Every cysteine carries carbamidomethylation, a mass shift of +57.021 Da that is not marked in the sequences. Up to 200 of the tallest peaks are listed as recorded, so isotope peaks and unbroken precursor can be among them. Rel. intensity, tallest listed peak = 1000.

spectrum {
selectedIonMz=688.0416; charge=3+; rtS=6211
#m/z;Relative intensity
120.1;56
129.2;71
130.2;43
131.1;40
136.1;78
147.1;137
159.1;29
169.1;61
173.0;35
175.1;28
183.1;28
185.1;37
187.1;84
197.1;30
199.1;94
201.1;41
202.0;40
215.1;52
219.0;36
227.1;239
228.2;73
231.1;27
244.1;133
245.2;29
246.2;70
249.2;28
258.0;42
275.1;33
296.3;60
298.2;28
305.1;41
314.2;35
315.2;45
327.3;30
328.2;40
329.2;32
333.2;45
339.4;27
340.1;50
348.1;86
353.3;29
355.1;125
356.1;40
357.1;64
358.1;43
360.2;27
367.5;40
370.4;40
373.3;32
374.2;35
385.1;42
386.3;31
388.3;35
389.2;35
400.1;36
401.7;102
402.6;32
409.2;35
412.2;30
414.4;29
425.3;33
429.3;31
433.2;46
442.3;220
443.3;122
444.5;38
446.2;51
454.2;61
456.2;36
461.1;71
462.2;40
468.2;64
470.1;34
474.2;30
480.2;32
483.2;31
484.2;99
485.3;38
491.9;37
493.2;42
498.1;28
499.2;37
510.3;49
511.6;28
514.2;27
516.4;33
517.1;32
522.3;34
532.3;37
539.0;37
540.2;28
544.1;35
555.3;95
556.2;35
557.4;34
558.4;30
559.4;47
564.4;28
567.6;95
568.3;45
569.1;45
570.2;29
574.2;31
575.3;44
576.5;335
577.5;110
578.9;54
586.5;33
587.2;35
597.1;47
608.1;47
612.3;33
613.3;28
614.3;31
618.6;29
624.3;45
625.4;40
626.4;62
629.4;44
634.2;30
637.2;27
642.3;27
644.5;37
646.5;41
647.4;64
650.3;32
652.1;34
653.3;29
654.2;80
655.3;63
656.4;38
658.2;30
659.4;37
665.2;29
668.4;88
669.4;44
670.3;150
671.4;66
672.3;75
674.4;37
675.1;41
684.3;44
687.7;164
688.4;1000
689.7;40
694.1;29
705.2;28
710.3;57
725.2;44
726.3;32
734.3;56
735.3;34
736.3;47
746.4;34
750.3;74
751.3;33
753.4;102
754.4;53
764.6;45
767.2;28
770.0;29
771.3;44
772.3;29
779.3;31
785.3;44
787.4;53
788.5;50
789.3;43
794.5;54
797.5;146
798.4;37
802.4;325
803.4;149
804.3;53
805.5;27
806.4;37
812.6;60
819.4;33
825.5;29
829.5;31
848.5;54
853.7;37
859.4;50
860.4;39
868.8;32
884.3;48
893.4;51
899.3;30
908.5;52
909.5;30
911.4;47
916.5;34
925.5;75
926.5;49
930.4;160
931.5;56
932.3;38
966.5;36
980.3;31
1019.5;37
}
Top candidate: SAPELQGEVPEQELLPVVK
Conf.: very high, 99%
Other contenders: n/a
Formula: C92H152N22O31
Calculated mass: 2061.0994 Da
Precursor mass error: +1.7 ppm
Intensity explained: 13%
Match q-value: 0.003
Protein: Centromere-associated protein E (Cenpe, E9QKK1)
Taxon: Mus musculus
Annotated peaks:
| m/z | ion |
|---|---|
| 147.1 | y(1) |
| 159.1 | b(2) |
| 246.2 | y(2) |
| 385.1 | b(4) |
| 442.3 | y(4) |
| 498.1 | b(5) |
| 555.3 | y(5) |
| 556.2 | y(5) M+1 |
| 576.5 | y(10)++ |
| 668.4 | y(6) |
| 669.4 | y(6) M+1 |
| 797.5 | y(7) |
| 798.4 | y(7) M+1 |
| 911.4 | b(9) |
| 925.5 | y(8) |
| 926.5 | y(8) M+1 |

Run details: Species: Mus musculus. Sample conditions: material: foetal testis; time: embryonic day 16.5; genotype: wild type; treatment: benzonase; extract: anti-HA immunoprecipitation. Proteolysis: trypsin. Precursors were fragmented using HCD; instrument: Orbitrap Fusion Lumos. Fragment m/z values are accurate only to about 0.5.